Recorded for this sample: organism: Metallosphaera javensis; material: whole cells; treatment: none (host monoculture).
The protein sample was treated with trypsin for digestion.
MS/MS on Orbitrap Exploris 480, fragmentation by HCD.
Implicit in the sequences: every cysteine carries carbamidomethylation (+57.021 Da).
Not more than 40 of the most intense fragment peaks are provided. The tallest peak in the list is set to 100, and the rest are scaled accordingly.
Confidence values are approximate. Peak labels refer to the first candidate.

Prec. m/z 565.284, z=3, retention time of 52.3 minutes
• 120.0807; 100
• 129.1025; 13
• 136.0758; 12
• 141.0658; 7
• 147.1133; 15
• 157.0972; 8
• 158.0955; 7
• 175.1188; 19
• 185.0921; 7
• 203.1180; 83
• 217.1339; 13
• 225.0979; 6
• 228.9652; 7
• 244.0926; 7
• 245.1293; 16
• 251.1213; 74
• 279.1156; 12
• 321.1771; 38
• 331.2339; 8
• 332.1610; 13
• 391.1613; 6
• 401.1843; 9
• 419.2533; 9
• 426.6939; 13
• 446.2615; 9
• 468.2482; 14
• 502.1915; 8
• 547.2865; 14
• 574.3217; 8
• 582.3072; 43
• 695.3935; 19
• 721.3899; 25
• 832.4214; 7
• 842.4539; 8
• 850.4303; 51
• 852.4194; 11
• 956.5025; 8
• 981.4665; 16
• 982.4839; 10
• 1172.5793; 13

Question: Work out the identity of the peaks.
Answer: 120.08: Imm-F | 136.08: Imm-Y | 157.10: a2 | 175.12: y1 | 185.09: b2 | 391.16: internal-ENF | 426.69: b8^2 | 582.31: y4 | 695.39: y5 | 842.45: y6 | 956.50: y7 | 1172.58: y9

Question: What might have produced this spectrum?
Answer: PSLSHSENFLYMIR [confident, 99%]

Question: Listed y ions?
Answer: y1, y4, y5, y6, y7 and y9.